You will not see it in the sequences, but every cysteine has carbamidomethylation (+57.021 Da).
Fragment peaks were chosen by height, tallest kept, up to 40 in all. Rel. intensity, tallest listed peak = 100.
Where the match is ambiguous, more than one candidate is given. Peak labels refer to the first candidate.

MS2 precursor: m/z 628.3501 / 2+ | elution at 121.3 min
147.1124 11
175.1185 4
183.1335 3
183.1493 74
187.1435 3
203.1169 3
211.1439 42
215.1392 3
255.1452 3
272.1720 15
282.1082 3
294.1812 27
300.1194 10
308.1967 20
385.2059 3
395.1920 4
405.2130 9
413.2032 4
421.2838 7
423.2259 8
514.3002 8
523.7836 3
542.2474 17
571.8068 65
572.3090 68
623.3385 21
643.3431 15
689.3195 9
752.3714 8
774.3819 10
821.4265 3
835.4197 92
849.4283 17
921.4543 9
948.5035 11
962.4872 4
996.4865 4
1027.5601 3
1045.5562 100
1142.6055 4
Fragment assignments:
147.1124 → y1
183.1493 → a2
211.1439 → b2
282.1082 → internal PDS-H2O
294.1812 → y2
300.1194 → internal PDS
308.1967 → b3
405.2130 → y3-H2O
413.2032 → internal LPDS
421.2838 → b4
423.2259 → y3
542.2474 → internal PDSIE
571.8068 → y10 2+
572.3090 → y10 2+ M+1
623.3385 → y5
835.4197 → y7
948.5035 → y8
1045.5562 → y9
1142.6055 → y10
Putative peptide: LPPLPDSIEFK (prob. 99%)
Elemental formula: C60H94N12O17 | Theoretical neutral mass: 1254.6860 Da | Intensity explained: 81% | Bonds covered: 8 of 10 | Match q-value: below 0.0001 | Measured neutral mass: 1254.686 Da | Order not shown by the fragments: P5-D6, S7-I8
Probably co-isolated: GIWNHGSPLFMEIEPR/3 at m/z 628.31, with y1 175.1185, y2 272.1720, y4 514.3002, y5 643.3431, y6 774.3819, y7 921.4543, b9 962.4872

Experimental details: The sample: organism: Bdellovibrio bacteriovorus; material: cells; extract: whole cell extract; method: Q Exactive, HCD, 120 min gradient. Proteolysis: trypsin. Dissociation method: HCD.